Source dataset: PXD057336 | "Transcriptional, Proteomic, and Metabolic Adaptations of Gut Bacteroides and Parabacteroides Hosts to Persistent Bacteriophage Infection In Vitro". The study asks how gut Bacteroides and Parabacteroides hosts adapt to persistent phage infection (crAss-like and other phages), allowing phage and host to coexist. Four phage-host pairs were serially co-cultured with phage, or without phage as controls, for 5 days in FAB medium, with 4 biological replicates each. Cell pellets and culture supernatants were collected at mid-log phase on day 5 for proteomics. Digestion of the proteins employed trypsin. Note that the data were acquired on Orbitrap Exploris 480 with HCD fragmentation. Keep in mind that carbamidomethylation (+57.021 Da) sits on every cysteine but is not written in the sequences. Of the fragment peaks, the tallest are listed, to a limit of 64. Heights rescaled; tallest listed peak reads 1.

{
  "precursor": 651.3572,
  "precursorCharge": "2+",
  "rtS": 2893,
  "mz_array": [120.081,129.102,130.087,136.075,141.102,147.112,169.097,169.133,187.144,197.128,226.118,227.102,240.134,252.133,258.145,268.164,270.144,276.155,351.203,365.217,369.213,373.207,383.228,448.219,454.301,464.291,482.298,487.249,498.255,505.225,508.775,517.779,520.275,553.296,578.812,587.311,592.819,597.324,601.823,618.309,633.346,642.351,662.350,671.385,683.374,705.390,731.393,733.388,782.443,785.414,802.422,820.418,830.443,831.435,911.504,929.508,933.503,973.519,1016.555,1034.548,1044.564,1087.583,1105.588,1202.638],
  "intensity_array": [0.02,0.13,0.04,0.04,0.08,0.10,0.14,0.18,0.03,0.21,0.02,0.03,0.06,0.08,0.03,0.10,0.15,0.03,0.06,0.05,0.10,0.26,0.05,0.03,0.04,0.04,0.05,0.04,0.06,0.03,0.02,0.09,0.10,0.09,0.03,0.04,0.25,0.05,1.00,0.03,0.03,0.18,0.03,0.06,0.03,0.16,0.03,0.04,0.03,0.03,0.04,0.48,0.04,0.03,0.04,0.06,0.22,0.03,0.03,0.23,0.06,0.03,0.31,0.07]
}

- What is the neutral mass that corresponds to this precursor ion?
  It comes to 1300.700 Da, via (m/z − 1.00728) × 2.

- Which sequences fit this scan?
  VPATIN(+0.98)GKFPEK, probability 99%

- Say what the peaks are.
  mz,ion
147.11,y1
276.16,y2
373.21,y3
520.28,y4
705.39,y6
820.42,y7
933.50,y8
1034.55,y9
517.78,y9^2+
1105.59,y10
553.30,y10^2+
1202.64,y11
601.82,y11^2+
197.13,b2
268.16,b3
369.21,b4
482.30,b5
597.32,b6
782.44,b8
929.51,b9
129.10,y1-H2O
130.09,y1-NH3
258.15,y2-H2O
508.78,y9-H2O^2+
1087.58,y10-H2O
592.82,y11-H2O^2+
351.20,b4-H2O
911.50,b9-H2O
169.13,a2
454.30,a5
642.35,parent-H2O^2+
141.10,PA-CO internal
169.10,PA internal
227.10,PE internal
252.13,PAT-H2O internal
270.14,PAT internal
383.23,PATI internal
448.22,N(+0.98)GKF internal
498.26,PATIN(+0.98) internal
120.08,immonium F

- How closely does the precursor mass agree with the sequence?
  The calculated m/z comes out at 651.3586, for an error of -2.2 ppm.

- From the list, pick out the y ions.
  y1, y2, y3, y4, y6, y7, y8, y9, y10 and y11.

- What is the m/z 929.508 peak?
  m/z 929.508 is identified as b9, representing the first 9 residues (VPATINGKF), charge 1+.